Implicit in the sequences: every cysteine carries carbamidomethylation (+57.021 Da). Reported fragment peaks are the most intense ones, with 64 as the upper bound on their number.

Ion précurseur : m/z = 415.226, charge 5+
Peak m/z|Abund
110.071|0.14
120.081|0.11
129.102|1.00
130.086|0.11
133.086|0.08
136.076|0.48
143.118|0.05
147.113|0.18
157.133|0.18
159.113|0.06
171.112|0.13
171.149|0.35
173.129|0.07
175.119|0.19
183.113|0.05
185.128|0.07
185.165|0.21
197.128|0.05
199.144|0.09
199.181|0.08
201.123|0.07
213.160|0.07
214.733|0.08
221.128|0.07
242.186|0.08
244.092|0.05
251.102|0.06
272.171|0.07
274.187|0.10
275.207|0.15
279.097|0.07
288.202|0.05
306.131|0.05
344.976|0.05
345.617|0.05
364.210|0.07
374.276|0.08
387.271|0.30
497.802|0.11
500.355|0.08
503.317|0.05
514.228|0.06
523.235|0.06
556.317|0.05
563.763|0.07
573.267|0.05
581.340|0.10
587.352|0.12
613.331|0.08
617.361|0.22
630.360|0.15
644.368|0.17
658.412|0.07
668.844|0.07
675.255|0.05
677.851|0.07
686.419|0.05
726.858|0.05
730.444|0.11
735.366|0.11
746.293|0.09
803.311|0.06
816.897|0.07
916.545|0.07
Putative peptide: VVLKYDEN(+0.98)GHSVINEVKK
P(correct): 45%
Alternative assignments: VVIKYDEN(+0.98)GHSVINEVKK (45%)
Mass alone cannot separate the I and L versions.
Assignments (first sequence):
  110.071 imm(H)
  129.102 y1-H2O
  130.086 y1-NH3
  136.076 imm(Y)
  147.113 y1
  171.149 a2
  199.144 b2
  275.207 y2
  374.276 y3
  503.317 y4
  613.331 y11^2+
  617.361 y5
  668.844 y12-H2O^2+
  677.851 y12^2+
  726.858 y13-NH3^2+
  730.444 y6
  735.366 y13^2+
  816.897 y14^2+
  916.545 y8

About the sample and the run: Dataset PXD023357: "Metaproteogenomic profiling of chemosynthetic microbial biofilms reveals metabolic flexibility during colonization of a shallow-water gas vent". Recorded for this sample: organism: microbial mat metagenome (Epsilon- and Gammaproteobacteria); material: filamentous microbial biofilm; setting: shallow-water marine gas vent, about 3 m depth; extract: total protein, Laemmli buffer and urea, in-gel trypsin digest; method: label-free nanoLC-MS/MS, C18, Q Exactive HF, data-dependent acquisition. Protease: trypsin.